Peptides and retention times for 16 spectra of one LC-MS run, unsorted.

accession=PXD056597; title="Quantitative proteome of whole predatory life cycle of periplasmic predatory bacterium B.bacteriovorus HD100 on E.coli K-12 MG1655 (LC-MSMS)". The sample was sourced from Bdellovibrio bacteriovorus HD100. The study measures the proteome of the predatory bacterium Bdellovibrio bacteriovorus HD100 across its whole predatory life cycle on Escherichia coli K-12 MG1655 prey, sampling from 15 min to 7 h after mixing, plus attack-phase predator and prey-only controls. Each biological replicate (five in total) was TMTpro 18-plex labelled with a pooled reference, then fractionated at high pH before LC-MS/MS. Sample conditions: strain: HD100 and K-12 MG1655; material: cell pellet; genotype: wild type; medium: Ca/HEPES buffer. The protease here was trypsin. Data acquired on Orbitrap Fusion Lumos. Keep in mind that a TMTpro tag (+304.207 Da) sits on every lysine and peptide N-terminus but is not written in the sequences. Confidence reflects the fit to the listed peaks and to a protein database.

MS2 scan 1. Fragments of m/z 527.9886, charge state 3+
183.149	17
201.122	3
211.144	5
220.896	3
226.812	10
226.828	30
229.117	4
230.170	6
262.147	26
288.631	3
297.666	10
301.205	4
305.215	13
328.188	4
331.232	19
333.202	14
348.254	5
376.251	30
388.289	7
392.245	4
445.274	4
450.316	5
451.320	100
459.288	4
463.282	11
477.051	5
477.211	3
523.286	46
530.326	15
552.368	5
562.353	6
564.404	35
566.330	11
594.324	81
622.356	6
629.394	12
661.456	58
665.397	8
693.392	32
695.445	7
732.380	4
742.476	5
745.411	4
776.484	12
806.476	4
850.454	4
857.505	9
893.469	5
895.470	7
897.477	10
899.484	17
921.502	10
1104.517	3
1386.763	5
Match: AM[Oxidation]AVLDPIK
Confidence in the match: very high, 99%
Other candidates: nothing close
Peak labels: 183.149 -> internal PI-CO | 201.122 -> internal LD-CO | 211.144 -> internal PI | 229.117 -> internal LD | 305.215 -> cleaved tag | 328.188 -> internal VLD | 331.232 -> y3^2 | 348.254 -> a1 | 376.251 -> b1 | 451.320 -> y1 | 459.288 -> b2-CH4SO | 523.286 -> b2 | 530.326 -> b3-CH4SO | 564.404 -> y2 | 566.330 -> a3 | 594.324 -> b3 | 629.394 -> b4-CH4SO | 661.456 -> y3 | 665.397 -> a4 | 693.392 -> b4 | 742.476 -> b5-CH4SO | 776.484 -> y4 | 806.476 -> b5 | 857.505 -> b6-CH4SO | 921.502 -> b6
Retention time: 66.8 min

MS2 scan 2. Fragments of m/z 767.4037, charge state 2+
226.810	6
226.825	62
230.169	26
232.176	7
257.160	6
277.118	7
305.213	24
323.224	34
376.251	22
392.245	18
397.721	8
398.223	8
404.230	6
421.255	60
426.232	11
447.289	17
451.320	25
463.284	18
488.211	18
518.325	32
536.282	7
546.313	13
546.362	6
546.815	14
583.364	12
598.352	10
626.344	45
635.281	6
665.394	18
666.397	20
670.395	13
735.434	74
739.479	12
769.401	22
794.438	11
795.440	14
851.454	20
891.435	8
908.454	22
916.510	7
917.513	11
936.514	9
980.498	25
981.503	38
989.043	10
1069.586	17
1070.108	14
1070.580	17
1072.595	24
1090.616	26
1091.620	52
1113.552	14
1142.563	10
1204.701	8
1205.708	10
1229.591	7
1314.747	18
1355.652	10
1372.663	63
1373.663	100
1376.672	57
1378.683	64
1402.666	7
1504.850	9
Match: SAYPQFDFVR
Confidence in the match: very high, 99%
Other candidates: nothing close
Peak labels: 257.160 -> y2-NH3 | 305.213 -> cleaved tag | 392.245 -> b1 | 404.230 -> y3-NH3 | 421.255 -> y3 | 463.284 -> b2 | 488.211 -> internal PQFD | 536.282 -> y4 | 598.352 -> a3 | 626.344 -> b3 | 635.281 -> internal PQFDF | 851.454 -> b5 | 891.435 -> y7-NH3 | 908.454 -> y7 | 981.503 -> b6-NH3 | 1113.552 -> b7 | 1142.563 -> y9
Retention time: 72.6 min

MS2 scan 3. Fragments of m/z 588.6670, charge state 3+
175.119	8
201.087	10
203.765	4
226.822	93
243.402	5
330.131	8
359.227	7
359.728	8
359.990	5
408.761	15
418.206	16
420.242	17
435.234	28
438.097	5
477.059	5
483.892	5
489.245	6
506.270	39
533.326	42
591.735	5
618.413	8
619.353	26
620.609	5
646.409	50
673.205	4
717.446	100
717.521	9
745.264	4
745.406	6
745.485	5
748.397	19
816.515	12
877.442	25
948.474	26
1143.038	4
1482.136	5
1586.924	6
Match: DLLAVAEELAPYR
Confidence in the match: very high, 99%
Other candidates: nothing close
Peak labels: 175.119 -> y1 | 201.087 -> internal AE | 330.131 -> internal AEE | 418.206 -> y3-NH3 | 420.242 -> b1 | 435.234 -> y3 | 489.245 -> y4-NH3 | 506.270 -> y4 | 533.326 -> b2 | 618.413 -> a3 | 619.353 -> y5 | 646.409 -> b3 | 717.446 -> b4 | 748.397 -> y6 | 816.515 -> b5 | 877.442 -> y7 | 948.474 -> y8
Retention time: 90.5 min

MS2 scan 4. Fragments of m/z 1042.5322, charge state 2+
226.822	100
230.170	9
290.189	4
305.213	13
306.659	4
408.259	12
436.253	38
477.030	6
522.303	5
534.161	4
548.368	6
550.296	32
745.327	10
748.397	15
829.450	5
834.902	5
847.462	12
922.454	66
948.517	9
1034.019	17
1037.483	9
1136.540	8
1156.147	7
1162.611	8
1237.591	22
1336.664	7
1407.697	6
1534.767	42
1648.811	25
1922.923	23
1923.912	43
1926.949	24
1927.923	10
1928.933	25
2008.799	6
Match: MNPTVTVDNMNFIQR
Confidence in the match: very high, 99%
Other candidates: nothing close
Peak labels: 305.213 -> cleaved tag | 408.259 -> a1 | 436.253 -> b1 | 522.303 -> a2 | 550.296 -> b2 | 748.397 -> b4 | 829.450 -> b5-H2O | 847.462 -> b5 | 922.454 -> y7 | 948.517 -> b6 | 1034.019 -> parent-NH3^2 | 1037.483 -> y8 | 1136.540 -> y9 | 1162.611 -> b8 | 1237.591 -> y10 | 1336.664 -> y11 | 1407.697 -> b10 | 1534.767 -> y13 | 1648.811 -> y14
Retention time: 74.5 min

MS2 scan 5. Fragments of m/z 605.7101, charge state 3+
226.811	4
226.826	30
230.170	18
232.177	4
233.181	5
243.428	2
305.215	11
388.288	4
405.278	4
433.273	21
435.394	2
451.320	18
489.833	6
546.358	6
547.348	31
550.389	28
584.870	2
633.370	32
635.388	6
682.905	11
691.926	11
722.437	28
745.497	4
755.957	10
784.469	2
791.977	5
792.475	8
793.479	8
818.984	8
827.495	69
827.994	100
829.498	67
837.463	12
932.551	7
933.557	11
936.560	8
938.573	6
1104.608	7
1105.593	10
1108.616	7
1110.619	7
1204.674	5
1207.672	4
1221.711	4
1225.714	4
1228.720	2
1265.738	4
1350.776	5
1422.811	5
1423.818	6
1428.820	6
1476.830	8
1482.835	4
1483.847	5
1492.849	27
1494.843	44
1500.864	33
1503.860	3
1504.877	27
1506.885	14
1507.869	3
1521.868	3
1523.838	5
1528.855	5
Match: QLKDGDVK
Confidence in the match: very high, 99%
Other candidates: nothing close
Peak labels: 305.215 -> cleaved tag | 405.278 -> a1 | 433.273 -> b1 | 451.320 -> y1 | 489.833 -> b3^2 | 546.358 -> b2 | 547.348 -> b4^2 | 550.389 -> y2 | 633.370 -> b6^2 | 635.388 -> y6^2 | 682.905 -> b7^2 | 691.926 -> y7^2 | 722.437 -> y4 | 837.463 -> y5 | 1265.738 -> b6
Retention time: 47.5 min

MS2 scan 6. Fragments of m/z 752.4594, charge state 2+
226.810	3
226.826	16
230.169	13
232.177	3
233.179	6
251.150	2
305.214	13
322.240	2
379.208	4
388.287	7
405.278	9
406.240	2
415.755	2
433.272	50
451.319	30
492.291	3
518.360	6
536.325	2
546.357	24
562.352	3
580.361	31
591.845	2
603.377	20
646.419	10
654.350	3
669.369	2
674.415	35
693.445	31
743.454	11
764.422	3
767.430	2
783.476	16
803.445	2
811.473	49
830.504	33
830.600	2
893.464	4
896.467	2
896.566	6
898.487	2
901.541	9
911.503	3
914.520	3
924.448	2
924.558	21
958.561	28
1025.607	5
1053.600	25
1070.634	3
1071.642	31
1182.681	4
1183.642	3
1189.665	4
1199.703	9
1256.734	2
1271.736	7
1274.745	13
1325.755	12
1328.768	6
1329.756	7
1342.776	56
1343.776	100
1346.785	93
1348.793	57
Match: QLGAHLEK
Confidence in the match: very high, 99%
Other candidates: nothing close
Peak labels: 251.150 -> internal HL | 305.214 -> cleaved tag | 379.208 -> internal LGAH | 405.278 -> a1 | 406.240 -> b5^2 | 415.755 -> y4^2 | 433.272 -> b1 | 451.319 -> y1 | 518.360 -> a2 | 536.325 -> y7^2 | 546.357 -> b2 | 562.352 -> y2-H2O | 580.361 -> y2 | 603.377 -> b3 | 646.419 -> a4 | 674.415 -> b4 | 693.445 -> y3 | 743.454 -> parent-H2O^2 | 783.476 -> a5 | 811.473 -> b5 | 830.504 -> y4 | 896.566 -> a6 | 901.541 -> y5 | 924.558 -> b6 | 958.561 -> y6 | 1025.607 -> a7 | 1053.600 -> b7 | 1071.642 -> y7
Retention time: 49.0 min

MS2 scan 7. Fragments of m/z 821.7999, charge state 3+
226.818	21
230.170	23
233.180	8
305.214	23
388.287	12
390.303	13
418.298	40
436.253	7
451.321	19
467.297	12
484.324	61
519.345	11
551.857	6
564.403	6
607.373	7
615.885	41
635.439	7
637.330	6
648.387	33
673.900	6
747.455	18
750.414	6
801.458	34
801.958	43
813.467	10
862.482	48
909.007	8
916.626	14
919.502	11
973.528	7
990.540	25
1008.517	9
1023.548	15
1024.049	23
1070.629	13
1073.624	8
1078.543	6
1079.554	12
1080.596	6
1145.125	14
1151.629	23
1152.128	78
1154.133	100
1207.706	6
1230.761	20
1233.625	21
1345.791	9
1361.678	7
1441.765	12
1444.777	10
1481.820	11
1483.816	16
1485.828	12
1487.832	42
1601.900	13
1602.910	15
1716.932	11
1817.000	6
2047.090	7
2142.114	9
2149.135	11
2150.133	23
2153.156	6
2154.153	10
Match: LTEVDGAQDQWKPLVR
Confidence in the match: very high, 99%
Other candidates: nothing close
Peak labels: 305.214 -> cleaved tag | 390.303 -> a1 | 418.298 -> b1 | 467.297 -> y4-NH3 | 484.324 -> y4 | 519.345 -> b2 | 551.857 -> y6^2 | 607.373 -> y7-NH3^2 | 615.885 -> y7^2 | 648.387 -> b3 | 747.455 -> b4 | 801.458 -> y11^2 | 801.958 -> y11^2 M+1 | 862.482 -> b5 | 916.626 -> y5 | 919.502 -> b6 | 990.540 -> b7 | 1023.548 -> y15^2 | 1024.049 -> y15^2 M+1 | 1230.761 -> y7 | 1233.625 -> b9 | 1345.791 -> y8 | 1361.678 -> b10 | 1601.900 -> y11 | 1602.910 -> y11 M+1 | 1716.932 -> y12
Apparently also in the isolation window: MNSIEQALK, 2+, precursor 821.48. Ions: 451.321 -> y1 | 564.403 -> y2 | 635.439 -> y3 | 637.330 -> b3 | 750.414 -> b4 | 1078.543 -> b7
Retention time: 72.0 min

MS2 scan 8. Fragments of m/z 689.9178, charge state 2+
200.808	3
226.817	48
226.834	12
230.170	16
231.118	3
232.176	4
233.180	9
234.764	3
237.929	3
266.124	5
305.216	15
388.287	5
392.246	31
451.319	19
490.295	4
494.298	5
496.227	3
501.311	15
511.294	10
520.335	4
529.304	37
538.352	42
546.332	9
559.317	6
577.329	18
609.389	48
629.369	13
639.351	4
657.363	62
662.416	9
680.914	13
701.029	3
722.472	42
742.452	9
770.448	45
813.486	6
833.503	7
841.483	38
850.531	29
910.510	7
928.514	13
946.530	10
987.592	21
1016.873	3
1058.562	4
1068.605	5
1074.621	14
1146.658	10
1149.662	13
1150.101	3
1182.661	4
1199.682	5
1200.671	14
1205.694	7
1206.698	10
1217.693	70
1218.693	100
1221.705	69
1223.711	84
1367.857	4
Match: SHQLASK
Confidence in the match: very high, 99%
Other candidates: nothing close
Peak labels: 266.124 -> internal HQ | 305.216 -> cleaved tag | 392.246 -> b1 | 451.319 -> y1 | 494.298 -> y6^2 | 501.311 -> a2 | 511.294 -> b2-H2O | 520.335 -> y2-H2O | 529.304 -> b2 | 538.352 -> y2 | 609.389 -> y3 | 629.369 -> a3 | 639.351 -> b3-H2O | 657.363 -> b3 | 680.914 -> parent-H2O^2 | 722.472 -> y4 | 742.452 -> a4 | 770.448 -> b4 | 813.486 -> a5 | 833.503 -> y5-NH3 | 841.483 -> b5 | 850.531 -> y5 | 910.510 -> b6-H2O | 928.514 -> b6 | 987.592 -> y6
Retention time: 32.9 min

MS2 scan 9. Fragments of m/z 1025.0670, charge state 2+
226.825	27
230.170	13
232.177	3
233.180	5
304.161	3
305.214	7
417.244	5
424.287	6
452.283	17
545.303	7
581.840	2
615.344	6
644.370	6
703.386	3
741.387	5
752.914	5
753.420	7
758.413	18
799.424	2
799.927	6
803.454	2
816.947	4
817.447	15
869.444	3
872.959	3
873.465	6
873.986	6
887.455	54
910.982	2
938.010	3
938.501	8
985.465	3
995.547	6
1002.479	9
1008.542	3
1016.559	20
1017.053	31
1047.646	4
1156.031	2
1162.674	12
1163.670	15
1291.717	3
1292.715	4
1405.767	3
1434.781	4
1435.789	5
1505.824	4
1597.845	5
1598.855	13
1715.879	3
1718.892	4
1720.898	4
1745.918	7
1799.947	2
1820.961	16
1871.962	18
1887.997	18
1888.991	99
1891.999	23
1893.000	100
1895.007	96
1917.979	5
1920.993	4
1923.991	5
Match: FYKDENVQLER
Confidence in the match: very high, 99%
Other candidates: nothing close
Peak labels: 304.161 -> y2 | 305.214 -> cleaved tag | 417.244 -> y3 | 424.287 -> a1 | 452.283 -> b1 | 545.303 -> y4 | 615.344 -> b2 | 644.370 -> y5 | 703.386 -> b6^2 | 741.387 -> y6-NH3 | 752.914 -> b7^2 | 753.420 -> b7^2 M+1 | 758.413 -> y6 | 799.424 -> y10^2 | 816.947 -> b8^2 | 869.444 -> y7-H2O | 887.455 -> y7 | 938.010 -> b10^2 | 985.465 -> y8-NH3 | 1002.479 -> y8 | 1016.559 -> parent-NH3^2 | 1017.053 -> parent-NH3^2 M+1 | 1047.646 -> b3 | 1162.674 -> b4 | 1163.670 -> b4 M+1 | 1291.717 -> b5 | 1292.715 -> b5 M+1 | 1405.767 -> b6 | 1434.781 -> y9 | 1435.789 -> y9 M+1 | 1597.845 -> y10
Retention time: 57.6 min

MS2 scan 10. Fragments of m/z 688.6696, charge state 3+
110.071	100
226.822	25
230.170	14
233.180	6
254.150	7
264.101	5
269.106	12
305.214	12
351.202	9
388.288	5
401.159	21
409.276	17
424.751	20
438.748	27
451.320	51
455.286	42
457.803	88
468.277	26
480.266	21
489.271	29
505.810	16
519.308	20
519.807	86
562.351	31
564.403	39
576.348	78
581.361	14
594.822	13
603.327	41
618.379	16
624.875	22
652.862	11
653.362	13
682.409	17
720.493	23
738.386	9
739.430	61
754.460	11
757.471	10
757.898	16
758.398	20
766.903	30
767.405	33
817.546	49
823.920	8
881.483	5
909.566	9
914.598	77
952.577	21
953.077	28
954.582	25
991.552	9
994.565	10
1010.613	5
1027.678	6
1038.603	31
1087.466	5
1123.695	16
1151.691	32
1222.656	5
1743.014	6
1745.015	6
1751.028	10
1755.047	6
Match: YITGHTLDVNGGMHMN
Confidence in the match: very high, 99%
Other candidates: nothing close
Peak labels: 110.071 -> imm(H) | 264.101 -> y2 | 305.214 -> cleaved tag | 401.159 -> y3 | 438.748 -> b5^2 | 468.277 -> b1 | 480.266 -> b6-H2O^2 | 489.271 -> b6^2 | 581.361 -> b2 | 603.327 -> b8^2 | 652.862 -> b9^2 | 653.362 -> b9^2 M+1 | 682.409 -> b3 | 738.386 -> b11^2 | 739.430 -> b4 | 757.898 -> b12-H2O^2 | 758.398 -> b12-H2O^2 M+1 | 766.903 -> b12^2 | 767.405 -> b12^2 M+1 | 1087.466 -> y10
Apparently also in the isolation window: KGDELPPGVIK, 3+, precursor 689.10. Ions: 451.320 -> y1 | 564.403 -> y2 | 720.493 -> y4 | 817.546 -> y5 | 909.566 -> b3 | 914.598 -> y6 | 1027.678 -> y7 | 1038.603 -> b4 | 1151.691 -> b5
Retention time: 61.0 min

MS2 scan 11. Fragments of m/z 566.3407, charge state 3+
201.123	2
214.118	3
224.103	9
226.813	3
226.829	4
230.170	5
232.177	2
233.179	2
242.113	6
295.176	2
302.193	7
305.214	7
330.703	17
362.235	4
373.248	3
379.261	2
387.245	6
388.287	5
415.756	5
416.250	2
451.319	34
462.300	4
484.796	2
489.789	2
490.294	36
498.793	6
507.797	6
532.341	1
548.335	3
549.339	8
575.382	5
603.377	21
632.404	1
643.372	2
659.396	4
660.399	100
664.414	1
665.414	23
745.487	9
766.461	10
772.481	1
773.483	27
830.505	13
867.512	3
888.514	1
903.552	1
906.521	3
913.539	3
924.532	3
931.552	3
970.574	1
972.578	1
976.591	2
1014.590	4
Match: GQLGIGTTVDK
Confidence in the match: very high, 99%
Other candidates: nothing close
Peak labels: 201.123 -> internal TV | 305.214 -> cleaved tag | 362.235 -> b1 | 451.319 -> y1 | 462.300 -> a2 | 490.294 -> b2 | 548.335 -> y2-H2O | 575.382 -> a3 | 603.377 -> b3 | 632.404 -> a4 | 643.372 -> b4-NH3 | 660.399 -> b4 | 665.414 -> y3 | 745.487 -> a5 | 766.461 -> y4 | 773.483 -> b5 | 830.505 -> b6 | 867.512 -> y5 | 903.552 -> a7 | 906.521 -> y6-H2O | 913.539 -> b7-H2O | 924.532 -> y6 | 931.552 -> b7 | 1014.590 -> b8-H2O
Retention time: 59.5 min

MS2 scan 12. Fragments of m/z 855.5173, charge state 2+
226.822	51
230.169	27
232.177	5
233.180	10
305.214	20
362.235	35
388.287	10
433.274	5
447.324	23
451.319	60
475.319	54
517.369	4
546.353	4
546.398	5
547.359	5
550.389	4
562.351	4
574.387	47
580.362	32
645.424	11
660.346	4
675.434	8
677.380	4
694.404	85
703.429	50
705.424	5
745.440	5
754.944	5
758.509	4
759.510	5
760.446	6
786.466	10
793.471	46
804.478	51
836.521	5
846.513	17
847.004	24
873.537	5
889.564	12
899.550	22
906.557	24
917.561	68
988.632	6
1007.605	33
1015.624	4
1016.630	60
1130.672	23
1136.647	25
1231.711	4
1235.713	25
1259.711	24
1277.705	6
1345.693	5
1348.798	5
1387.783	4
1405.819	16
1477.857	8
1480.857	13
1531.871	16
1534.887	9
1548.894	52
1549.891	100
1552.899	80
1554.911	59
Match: GIVETLVNEK
Confidence in the match: very high, 99%
Other candidates: nothing close
Peak labels: 305.214 -> cleaved tag | 362.235 -> b1 | 447.324 -> a2 | 451.319 -> y1 | 475.319 -> b2 | 546.398 -> a3 | 562.351 -> y2-H2O | 574.387 -> b3 | 580.362 -> y2 | 675.434 -> a4 | 677.380 -> y3-NH3 | 694.404 -> y3 | 703.429 -> b4 | 786.466 -> b5-H2O | 793.471 -> y4 | 804.478 -> b5 | 846.513 -> parent-H2O^2 | 847.004 -> parent-NH3^2 | 889.564 -> a6 | 899.550 -> b6-H2O | 906.557 -> y5 | 917.561 -> b6 | 988.632 -> a7 | 1007.605 -> y6 | 1016.630 -> b7 | 1130.672 -> b8 | 1136.647 -> y7 | 1235.713 -> y8 | 1259.711 -> b9 | 1348.798 -> y9
Retention time: 76.9 min

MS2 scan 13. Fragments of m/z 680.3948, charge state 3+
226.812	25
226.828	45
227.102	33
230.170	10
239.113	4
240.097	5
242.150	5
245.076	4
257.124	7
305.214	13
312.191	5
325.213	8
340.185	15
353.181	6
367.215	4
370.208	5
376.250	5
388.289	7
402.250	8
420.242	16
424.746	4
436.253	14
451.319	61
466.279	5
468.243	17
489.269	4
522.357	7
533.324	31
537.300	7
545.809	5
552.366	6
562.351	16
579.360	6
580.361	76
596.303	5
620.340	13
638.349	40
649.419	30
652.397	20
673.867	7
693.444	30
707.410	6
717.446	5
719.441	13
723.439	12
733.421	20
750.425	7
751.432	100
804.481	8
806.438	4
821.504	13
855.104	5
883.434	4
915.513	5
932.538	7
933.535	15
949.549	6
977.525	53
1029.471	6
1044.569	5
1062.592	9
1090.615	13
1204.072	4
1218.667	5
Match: MTTLPEIQQIEK
Confidence in the match: very high, 99%
Other candidates: nothing close
Peak labels: 227.102 -> internal PE | 242.150 -> internal IQ | 257.124 -> internal QQ | 305.214 -> cleaved tag | 312.191 -> internal TLP | 340.185 -> internal LPE | 370.208 -> internal IQQ | 402.250 -> y4-H2O^2 | 436.253 -> b1 | 451.319 -> y1 | 466.279 -> y5-H2O^2 | 468.243 -> internal PEIQ | 537.300 -> b2 | 562.351 -> y2-H2O | 580.361 -> y2 | 596.303 -> internal PEIQQ | 620.340 -> b3-H2O | 638.349 -> b3 | 693.444 -> y3 | 723.439 -> a4 | 733.421 -> b4-H2O | 751.432 -> b4 | 804.481 -> y4-NH3 | 821.504 -> y4 | 932.538 -> y5-NH3 | 977.525 -> b6 | 1090.615 -> b7 | 1218.667 -> b8
Retention time: 77.2 min

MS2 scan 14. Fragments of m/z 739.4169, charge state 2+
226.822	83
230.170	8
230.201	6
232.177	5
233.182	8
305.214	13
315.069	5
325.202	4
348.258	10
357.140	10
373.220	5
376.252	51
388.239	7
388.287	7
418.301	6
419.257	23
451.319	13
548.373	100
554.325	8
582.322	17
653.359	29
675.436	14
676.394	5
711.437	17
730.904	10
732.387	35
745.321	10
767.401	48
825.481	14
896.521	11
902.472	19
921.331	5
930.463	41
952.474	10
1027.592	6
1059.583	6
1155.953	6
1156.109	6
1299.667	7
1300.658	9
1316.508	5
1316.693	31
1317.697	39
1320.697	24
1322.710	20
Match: NYANYPK
Confidence in the match: very high, 99%
Other candidates: nothing close
Peak labels: 305.214 -> cleaved tag | 419.257 -> b1 | 451.319 -> y1 | 548.373 -> y2 | 554.325 -> a2 | 582.322 -> b2 | 653.359 -> b3 | 711.437 -> y3 | 730.904 -> parent-NH3^2 | 767.401 -> b4 | 825.481 -> y4 | 896.521 -> y5 | 902.472 -> a5 | 930.463 -> b5 | 1059.583 -> y6
Retention time: 47.6 min

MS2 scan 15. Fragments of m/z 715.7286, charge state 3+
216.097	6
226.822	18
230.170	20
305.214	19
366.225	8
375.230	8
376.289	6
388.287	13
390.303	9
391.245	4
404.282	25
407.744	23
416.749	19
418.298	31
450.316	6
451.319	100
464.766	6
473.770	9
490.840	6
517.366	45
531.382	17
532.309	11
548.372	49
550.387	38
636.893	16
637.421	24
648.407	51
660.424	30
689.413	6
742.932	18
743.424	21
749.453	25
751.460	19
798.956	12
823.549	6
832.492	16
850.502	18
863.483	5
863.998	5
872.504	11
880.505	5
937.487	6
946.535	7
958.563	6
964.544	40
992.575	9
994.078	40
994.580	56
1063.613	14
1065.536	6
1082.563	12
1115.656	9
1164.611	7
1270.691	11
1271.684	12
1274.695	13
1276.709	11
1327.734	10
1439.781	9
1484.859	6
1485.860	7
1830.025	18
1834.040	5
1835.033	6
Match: VIMTTNVSDENSVK
Confidence in the match: very high, 99%
Other candidates: nothing close
Peak labels: 216.097 -> internal TN | 305.214 -> cleaved tag | 376.289 -> a1 | 404.282 -> b1 | 451.319 -> y1 | 517.366 -> b2 | 550.387 -> y2 | 637.421 -> y3 | 648.407 -> b3 | 749.453 -> b4 | 751.460 -> y4 | 832.492 -> b5-H2O | 850.502 -> b5 | 863.483 -> y5-NH3 | 880.505 -> y5 | 946.535 -> b6-H2O | 964.544 -> b6 | 1063.613 -> b7 | 1065.536 -> y7-NH3 | 1082.563 -> y7 | 1164.611 -> y8-NH3
Retention time: 62.5 min

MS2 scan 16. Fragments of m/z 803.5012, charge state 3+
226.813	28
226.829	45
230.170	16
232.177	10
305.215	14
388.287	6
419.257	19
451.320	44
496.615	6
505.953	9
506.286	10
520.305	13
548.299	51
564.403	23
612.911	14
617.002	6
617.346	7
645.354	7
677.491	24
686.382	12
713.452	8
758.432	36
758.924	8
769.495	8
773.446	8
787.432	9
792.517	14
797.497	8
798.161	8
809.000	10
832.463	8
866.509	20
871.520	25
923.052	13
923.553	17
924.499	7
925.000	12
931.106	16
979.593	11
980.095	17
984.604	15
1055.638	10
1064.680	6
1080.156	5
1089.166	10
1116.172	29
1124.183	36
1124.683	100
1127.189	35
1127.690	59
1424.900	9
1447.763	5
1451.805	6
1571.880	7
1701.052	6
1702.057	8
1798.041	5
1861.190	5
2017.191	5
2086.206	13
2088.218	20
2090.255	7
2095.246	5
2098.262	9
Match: NEPLLLAEKDLLK
Confidence in the match: very high, 99%
Other candidates: nothing close
Peak labels: 305.215 -> cleaved tag | 419.257 -> b1 | 451.320 -> y1 | 520.305 -> a2 | 548.299 -> b2 | 564.403 -> y2 | 612.911 -> y5^2 | 645.354 -> b3 | 677.491 -> y3 | 758.432 -> b4 | 769.495 -> y8^2 | 792.517 -> y4 | 797.497 -> parent-H2O^3 | 809.000 -> b9^2 | 866.509 -> b10^2 | 871.520 -> b5 | 923.052 -> b11^2 | 923.553 -> b11^2 M+1 | 931.106 -> y11^2 | 979.593 -> b12^2 | 980.095 -> b12^2 M+1 | 984.604 -> b6 | 1055.638 -> b7 | 1424.900 -> y7 | 1861.190 -> y11
Retention time: 85.4 min